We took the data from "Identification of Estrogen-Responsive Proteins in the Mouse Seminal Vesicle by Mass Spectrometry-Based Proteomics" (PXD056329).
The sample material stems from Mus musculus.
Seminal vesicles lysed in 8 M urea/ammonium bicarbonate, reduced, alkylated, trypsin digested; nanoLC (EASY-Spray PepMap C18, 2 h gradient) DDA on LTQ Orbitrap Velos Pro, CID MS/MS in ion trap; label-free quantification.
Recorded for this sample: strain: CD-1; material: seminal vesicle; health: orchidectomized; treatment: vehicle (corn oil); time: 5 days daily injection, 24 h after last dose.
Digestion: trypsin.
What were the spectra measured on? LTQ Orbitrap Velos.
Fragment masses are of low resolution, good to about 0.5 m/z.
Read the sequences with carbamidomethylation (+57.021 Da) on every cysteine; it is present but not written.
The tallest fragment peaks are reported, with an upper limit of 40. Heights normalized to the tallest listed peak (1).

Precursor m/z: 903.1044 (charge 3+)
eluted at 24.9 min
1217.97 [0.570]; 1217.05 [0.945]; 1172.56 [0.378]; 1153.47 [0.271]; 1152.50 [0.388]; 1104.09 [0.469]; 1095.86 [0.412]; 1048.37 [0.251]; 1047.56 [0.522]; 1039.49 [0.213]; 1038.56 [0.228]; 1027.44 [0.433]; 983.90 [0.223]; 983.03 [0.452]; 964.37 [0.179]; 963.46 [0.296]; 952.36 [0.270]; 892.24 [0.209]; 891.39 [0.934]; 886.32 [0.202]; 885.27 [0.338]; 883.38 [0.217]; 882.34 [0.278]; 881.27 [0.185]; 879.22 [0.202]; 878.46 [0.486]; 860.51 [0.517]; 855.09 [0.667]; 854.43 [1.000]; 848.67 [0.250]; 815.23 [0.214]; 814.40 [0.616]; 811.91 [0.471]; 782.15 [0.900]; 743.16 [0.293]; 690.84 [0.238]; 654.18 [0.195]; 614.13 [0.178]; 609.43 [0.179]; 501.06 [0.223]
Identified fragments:
654.18,y5
782.15,y6 +Q
881.27,y7 +V
952.36,y8 +A
609.43,y10++ +HQ
690.84,y11++ +Y
983.03,y16++
1047.56,y17++ +E
1104.09,y18++ +L
1172.56,y19++ +H
501.06,b4
614.13,b5 +L
743.16,b6 +E
878.46,b14++
963.46,b16++ +AV
1027.44,b17++ +Q
1095.86,b18++ +H
1152.50,b19++ +L
1217.05,b20++ +E
811.91,b20+++
854.43,b21+++ +Q
1038.56,y17-H2O++
814.40,b13++ or b7
Peptide: [-17.0265]-QHDHLEAQKQEYHQAVQHLEQK (99%)
Calculated mass: 2706.2899 Da; Explained intensity: 63%; Bonds covered: 14 of 21; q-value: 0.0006; Protein: Nucleobindin-2 (Nucb2, P81117); Position in protein: 378-399; Organism: Mus musculus; Stretches of unproven order: Q1-D3, A7-E11, H13-Q14